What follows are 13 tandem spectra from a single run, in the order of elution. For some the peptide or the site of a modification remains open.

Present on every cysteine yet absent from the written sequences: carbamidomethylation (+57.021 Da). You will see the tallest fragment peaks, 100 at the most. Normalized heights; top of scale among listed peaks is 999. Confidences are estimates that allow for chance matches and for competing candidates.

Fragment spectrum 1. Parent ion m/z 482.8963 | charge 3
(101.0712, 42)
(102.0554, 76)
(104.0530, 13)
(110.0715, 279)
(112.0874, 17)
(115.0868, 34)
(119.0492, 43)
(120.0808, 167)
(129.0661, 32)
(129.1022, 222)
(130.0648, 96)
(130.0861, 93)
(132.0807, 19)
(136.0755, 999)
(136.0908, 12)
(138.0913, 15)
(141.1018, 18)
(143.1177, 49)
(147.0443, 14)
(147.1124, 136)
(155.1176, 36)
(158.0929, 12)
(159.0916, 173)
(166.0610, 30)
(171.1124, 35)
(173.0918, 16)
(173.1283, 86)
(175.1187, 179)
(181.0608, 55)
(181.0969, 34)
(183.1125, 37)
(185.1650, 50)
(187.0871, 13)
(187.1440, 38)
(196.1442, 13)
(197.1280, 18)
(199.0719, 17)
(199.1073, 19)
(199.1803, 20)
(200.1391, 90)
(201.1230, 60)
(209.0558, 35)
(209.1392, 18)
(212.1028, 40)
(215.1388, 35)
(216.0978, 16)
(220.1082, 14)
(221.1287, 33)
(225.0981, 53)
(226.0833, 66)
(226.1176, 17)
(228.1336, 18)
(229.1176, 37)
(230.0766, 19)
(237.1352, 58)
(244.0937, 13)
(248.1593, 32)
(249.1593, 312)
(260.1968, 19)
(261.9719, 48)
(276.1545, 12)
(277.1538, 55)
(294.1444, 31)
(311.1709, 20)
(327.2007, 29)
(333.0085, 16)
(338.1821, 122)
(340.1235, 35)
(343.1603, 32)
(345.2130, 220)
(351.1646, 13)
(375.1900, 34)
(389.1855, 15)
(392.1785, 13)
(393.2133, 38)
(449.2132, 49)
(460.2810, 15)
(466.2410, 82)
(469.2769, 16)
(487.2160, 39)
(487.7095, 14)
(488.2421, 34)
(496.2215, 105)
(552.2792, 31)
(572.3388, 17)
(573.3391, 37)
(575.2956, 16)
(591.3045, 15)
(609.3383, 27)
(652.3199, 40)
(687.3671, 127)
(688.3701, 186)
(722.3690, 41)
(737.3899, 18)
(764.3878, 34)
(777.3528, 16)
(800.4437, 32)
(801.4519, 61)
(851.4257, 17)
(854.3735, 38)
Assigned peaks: 175.1187: y1 +R; 338.1821: y2 +Y; 466.2410: y3 +Q; 652.3199: y4 +W; 854.3735: y6 +SD; 496.2215: y7^2 +H; 244.0937: b2 +EN; 158.0929: y1-NH3; 449.2132: y3-NH3; 487.2160: y7-H2O^2; 487.7095: y7-NH3^2; 226.0833: b2-H2O; 575.2956: b5-H2O; 777.3528: b7-H2O; 102.0554: a1; 216.0978: a2; 327.2007: int. NIV; 340.1235: int. HSD; 101.0712: Imm-Q; 110.0715: Imm-H; 112.0874: Imm-R-NH3; 136.0755: Imm-Y; 159.0916: Imm-W
Leading candidate: ENIVHSDWQYR (95%)
Monoisotopic mass: 1445.6688 Da
Error: -1.2 ppm
Explained intensity: 40%
Protein match: Importin N-terminal domain-containing protein (TRIADDRAFT_54185, B3RRC4)
Precursor neutral mass: 1445.667 Da
Probably mixed in: YLDNLPTK [z=2] - 147.1124: y1; 248.1593: y2; 277.1538: b2; 345.2130: y3; 392.1785: b3; 572.3388: y5; 687.3671: y6

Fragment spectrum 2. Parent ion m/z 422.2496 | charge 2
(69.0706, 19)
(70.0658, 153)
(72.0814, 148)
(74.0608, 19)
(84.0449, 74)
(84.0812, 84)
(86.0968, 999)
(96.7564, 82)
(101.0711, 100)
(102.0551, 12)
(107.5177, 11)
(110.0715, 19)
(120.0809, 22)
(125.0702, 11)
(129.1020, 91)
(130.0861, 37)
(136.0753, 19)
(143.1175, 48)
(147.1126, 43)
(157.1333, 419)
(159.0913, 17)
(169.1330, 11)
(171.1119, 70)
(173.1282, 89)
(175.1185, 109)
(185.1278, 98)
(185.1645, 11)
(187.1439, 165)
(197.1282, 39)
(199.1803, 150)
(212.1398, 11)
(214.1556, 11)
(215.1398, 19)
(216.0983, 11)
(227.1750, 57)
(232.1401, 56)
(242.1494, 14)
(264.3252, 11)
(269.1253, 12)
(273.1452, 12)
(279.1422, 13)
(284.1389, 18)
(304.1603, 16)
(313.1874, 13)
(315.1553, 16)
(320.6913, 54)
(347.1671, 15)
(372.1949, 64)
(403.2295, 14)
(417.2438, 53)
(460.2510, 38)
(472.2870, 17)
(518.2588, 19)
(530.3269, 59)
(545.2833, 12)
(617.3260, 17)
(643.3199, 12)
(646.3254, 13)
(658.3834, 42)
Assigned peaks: 175.1185: y1 +R; 304.1603: y2 +E; 403.2295: y3 +V; 518.2588: y4 +D; 617.3260: y5 +V; 227.1750: b2 +IL; 199.1803: a2; 72.0814: Imm-V; 84.0449: Imm-E-H2O; 86.0968: Imm-L/I; 102.0551: Imm-E
Leading candidate: ILVDVER (75%)
Precursor neutral mass: 842.485 Da
Probably mixed in: AIQILER [z=2] - 185.1278: b2; 313.1874: b3; 417.2438: y3; 530.3269: y4; 658.3834: y5

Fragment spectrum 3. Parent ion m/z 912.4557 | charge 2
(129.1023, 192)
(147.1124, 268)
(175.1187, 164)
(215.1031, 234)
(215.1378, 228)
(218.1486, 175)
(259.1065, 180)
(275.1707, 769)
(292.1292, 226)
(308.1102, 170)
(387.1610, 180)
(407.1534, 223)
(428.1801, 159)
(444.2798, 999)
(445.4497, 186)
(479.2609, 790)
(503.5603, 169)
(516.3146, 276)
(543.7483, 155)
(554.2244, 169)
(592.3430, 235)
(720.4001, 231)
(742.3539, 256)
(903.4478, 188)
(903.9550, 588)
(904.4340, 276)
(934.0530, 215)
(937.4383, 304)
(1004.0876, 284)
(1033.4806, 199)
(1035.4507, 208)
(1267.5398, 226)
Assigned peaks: none made
Leading candidate: unidentified
Precursor neutral mass: 1822.897 Da

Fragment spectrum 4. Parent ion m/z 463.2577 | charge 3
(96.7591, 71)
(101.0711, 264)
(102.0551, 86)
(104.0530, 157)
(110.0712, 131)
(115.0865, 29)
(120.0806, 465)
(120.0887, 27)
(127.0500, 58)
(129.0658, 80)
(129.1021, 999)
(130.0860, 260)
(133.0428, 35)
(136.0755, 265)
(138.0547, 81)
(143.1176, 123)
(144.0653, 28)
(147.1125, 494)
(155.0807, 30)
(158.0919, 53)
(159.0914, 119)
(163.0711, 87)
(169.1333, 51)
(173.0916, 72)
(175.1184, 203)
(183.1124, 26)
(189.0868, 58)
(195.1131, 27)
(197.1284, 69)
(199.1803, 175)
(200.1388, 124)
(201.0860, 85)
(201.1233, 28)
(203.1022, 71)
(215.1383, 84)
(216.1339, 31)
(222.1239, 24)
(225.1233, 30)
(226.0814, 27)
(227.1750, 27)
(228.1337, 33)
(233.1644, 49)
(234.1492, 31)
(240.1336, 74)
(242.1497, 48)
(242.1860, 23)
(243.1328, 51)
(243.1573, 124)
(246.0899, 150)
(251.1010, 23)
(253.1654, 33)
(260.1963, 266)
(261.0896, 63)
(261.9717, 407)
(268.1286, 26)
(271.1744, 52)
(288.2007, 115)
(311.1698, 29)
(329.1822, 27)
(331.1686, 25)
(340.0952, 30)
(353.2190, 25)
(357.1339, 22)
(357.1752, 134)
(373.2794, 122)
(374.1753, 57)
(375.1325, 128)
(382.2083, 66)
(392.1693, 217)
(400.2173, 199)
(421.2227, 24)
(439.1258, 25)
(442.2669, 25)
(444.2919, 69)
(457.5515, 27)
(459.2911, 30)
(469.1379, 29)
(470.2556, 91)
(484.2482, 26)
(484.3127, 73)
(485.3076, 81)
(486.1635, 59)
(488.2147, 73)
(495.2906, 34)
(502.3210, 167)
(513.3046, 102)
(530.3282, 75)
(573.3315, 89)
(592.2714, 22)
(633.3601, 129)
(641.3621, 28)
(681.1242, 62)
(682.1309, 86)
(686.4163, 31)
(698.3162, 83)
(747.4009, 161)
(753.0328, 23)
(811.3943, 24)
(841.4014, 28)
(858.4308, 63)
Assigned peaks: none made
Leading candidate: unknown
Precursor neutral mass: 1386.751 Da

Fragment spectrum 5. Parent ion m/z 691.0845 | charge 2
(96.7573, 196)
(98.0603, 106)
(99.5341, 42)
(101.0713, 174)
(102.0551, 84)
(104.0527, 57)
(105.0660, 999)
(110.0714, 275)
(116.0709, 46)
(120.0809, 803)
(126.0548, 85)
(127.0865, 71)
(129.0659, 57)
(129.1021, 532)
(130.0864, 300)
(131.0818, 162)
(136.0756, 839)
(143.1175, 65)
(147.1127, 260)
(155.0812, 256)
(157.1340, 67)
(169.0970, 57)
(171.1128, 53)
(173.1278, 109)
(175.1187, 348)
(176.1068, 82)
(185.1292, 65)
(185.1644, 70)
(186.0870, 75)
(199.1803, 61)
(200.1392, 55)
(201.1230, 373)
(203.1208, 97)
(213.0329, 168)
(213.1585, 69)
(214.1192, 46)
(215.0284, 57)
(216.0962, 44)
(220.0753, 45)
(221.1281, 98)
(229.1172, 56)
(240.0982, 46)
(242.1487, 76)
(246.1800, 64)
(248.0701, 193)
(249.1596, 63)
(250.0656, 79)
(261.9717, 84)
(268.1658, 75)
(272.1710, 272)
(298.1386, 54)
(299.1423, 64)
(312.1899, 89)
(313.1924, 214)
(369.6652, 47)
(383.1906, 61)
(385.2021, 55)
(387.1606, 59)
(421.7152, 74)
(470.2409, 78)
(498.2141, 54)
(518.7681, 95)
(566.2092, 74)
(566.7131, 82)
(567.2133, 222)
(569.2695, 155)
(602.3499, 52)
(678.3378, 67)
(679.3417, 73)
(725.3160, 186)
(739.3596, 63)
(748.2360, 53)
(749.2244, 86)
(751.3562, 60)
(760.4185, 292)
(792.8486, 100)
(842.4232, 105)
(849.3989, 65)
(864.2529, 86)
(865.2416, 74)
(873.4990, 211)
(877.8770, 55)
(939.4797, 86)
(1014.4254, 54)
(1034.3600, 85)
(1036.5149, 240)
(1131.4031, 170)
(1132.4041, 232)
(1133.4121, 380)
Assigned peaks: none made
Leading candidate: unidentified
Precursor neutral mass: 1380.154 Da

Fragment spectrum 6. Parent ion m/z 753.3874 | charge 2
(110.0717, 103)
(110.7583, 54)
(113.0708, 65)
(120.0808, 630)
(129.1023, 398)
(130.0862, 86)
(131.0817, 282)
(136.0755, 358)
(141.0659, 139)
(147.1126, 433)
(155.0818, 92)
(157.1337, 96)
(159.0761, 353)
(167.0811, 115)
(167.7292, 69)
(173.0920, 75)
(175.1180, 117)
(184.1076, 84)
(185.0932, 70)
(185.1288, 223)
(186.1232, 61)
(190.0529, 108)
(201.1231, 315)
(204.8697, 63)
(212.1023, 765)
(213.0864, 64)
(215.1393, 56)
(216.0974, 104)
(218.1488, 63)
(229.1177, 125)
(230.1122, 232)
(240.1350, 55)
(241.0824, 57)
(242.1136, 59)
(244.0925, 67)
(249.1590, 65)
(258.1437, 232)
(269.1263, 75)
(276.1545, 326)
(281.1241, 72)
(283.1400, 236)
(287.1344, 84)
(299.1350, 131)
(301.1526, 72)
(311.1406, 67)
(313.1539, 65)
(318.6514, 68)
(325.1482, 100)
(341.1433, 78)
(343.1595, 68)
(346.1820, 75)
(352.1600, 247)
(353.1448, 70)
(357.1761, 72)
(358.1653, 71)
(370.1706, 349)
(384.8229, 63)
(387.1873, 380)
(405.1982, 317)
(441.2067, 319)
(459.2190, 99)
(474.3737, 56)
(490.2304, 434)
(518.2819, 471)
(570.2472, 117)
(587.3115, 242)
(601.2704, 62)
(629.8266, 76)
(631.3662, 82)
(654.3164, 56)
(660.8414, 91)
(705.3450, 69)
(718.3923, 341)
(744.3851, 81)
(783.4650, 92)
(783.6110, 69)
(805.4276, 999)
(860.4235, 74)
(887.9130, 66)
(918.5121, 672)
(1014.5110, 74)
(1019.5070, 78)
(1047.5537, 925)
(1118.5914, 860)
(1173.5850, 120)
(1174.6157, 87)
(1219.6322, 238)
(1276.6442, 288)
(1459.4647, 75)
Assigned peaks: 147.1126: y1 +K; 276.1545: y2 +E; 405.1982: y3 +E; 518.2819: y4 +I; 258.1437: b2 +EK; 387.1873: b3 +E; 129.1023: y1-H2O; 130.0862: y1-NH3; 240.1350: b2-H2O; 744.3851: parent-H2O^2
Leading candidate: EKENRLM(ox)AIEEK (50%)
Precursor neutral mass: 1504.760 Da

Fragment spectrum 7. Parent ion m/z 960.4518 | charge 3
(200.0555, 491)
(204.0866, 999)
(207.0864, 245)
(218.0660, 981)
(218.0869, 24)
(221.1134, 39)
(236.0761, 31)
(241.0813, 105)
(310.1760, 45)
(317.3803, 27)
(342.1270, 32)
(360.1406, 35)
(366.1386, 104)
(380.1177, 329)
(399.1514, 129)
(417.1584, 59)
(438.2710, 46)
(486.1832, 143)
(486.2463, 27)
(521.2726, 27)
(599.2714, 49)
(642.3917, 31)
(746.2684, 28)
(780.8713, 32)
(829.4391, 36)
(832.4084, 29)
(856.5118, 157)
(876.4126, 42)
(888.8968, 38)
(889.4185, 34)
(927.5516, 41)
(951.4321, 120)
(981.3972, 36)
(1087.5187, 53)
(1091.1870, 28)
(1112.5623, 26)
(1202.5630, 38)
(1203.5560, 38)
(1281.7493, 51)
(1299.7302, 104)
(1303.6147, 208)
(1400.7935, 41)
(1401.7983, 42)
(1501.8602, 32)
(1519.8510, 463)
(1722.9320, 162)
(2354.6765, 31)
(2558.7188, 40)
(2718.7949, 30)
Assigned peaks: none made
Leading candidate: unassigned
Precursor neutral mass: 2878.334 Da

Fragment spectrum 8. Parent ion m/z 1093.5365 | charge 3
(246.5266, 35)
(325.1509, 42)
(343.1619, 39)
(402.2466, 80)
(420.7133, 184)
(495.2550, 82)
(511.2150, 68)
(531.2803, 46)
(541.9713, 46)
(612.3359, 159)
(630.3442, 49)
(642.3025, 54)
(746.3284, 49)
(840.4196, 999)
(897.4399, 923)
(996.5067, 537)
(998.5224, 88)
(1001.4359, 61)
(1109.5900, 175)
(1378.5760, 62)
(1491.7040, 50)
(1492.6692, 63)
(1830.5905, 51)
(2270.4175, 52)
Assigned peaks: none made
Leading candidate: none found
Precursor neutral mass: 3277.588 Da

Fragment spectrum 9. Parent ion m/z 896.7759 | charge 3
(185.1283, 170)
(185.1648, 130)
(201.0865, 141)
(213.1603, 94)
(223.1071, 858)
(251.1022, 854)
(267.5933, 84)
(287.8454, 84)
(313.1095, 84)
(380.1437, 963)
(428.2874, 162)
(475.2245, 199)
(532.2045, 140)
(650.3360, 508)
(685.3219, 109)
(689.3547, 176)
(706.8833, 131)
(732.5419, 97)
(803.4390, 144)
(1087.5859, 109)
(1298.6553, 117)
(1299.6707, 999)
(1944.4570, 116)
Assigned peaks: none made
Leading candidate: no confident match
Precursor neutral mass: 2687.306 Da

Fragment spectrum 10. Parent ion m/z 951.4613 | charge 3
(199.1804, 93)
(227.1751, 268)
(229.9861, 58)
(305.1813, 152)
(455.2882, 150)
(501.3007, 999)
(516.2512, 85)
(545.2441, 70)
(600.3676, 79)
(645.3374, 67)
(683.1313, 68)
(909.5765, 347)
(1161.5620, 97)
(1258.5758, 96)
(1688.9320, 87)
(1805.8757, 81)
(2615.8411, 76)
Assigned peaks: none made
Leading candidate: no reliable match
Precursor neutral mass: 2851.362 Da

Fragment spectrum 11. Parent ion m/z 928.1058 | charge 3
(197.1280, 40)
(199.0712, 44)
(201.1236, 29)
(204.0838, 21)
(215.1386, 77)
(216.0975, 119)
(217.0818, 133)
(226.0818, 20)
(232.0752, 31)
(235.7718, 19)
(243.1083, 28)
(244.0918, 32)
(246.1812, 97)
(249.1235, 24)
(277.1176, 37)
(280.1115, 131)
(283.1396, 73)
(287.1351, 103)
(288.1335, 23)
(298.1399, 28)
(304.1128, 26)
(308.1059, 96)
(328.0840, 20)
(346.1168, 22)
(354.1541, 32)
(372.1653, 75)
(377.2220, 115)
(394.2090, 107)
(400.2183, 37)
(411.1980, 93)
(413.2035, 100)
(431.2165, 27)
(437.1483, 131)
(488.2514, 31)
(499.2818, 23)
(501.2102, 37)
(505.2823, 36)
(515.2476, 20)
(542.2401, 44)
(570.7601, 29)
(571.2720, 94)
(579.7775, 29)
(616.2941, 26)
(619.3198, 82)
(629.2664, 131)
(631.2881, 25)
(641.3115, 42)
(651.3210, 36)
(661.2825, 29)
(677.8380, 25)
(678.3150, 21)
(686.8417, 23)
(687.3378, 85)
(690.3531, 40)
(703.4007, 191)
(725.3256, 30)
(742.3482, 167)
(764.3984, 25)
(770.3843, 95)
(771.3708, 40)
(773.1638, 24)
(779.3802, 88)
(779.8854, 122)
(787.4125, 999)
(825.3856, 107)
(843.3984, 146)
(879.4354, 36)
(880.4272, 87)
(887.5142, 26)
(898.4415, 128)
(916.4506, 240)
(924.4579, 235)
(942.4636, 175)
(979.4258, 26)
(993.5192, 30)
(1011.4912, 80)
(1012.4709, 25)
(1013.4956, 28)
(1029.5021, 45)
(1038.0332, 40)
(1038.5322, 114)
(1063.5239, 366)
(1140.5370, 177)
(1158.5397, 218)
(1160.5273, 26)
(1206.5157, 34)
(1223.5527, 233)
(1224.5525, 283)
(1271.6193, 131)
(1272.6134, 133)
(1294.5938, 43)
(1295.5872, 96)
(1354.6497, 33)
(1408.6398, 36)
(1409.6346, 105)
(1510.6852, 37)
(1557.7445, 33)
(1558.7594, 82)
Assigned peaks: none made
Leading candidate: unassigned
Precursor neutral mass: 2781.296 Da

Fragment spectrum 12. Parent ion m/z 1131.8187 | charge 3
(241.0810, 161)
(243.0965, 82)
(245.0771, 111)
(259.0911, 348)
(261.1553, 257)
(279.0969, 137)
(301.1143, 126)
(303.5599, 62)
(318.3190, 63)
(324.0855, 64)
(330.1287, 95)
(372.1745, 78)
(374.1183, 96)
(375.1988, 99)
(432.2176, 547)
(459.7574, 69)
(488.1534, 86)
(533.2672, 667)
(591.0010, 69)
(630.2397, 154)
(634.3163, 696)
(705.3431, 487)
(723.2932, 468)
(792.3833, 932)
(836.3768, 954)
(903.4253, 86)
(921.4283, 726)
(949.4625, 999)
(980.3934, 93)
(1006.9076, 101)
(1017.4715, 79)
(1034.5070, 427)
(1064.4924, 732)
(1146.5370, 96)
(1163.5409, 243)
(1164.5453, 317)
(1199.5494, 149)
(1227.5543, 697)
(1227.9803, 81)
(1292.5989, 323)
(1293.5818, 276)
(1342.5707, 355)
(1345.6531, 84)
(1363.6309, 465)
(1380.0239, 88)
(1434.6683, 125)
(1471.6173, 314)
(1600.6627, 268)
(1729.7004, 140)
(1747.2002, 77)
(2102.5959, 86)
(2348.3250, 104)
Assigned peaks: none made
Leading candidate: unassigned
Precursor neutral mass: 3392.434 Da

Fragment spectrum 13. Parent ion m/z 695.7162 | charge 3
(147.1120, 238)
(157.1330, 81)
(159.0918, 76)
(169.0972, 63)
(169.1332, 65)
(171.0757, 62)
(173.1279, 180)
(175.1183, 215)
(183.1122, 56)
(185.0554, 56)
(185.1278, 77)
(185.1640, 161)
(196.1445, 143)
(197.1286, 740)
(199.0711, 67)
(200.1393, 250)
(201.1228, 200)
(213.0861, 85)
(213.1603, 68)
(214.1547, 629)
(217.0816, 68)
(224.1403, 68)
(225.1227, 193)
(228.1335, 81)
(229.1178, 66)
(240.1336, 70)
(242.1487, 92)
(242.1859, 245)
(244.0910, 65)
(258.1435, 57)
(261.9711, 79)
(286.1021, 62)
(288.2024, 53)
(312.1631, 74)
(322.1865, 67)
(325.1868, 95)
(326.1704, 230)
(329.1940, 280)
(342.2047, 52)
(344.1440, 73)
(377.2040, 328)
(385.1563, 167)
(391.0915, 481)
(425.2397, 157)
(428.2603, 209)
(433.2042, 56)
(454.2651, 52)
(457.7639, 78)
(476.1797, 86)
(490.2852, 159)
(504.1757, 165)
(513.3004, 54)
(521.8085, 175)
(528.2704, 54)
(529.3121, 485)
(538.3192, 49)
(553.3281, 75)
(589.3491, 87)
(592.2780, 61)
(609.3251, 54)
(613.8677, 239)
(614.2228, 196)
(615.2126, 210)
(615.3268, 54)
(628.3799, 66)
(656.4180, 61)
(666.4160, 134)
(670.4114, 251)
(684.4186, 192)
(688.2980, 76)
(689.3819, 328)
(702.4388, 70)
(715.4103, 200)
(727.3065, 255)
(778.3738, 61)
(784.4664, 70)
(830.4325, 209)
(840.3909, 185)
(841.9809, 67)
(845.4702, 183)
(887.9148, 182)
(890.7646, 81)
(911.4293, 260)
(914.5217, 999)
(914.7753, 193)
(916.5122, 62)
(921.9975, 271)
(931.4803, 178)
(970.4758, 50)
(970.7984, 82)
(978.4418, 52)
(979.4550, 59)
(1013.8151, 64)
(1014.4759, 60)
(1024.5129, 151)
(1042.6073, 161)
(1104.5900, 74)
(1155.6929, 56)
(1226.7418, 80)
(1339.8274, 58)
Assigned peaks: none made
Leading candidate: no reliable match
Precursor neutral mass: 2084.127 Da

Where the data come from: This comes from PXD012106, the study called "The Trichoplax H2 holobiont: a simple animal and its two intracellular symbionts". Sample species: Trichoplax sp. H2. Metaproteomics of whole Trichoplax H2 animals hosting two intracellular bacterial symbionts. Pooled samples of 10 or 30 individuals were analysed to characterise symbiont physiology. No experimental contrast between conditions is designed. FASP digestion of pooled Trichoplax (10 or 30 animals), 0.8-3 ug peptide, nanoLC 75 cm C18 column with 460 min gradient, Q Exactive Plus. Conditions of this sample: material: whole animals. The peptides result from digestion with trypsin. Fragmentation method: HCD.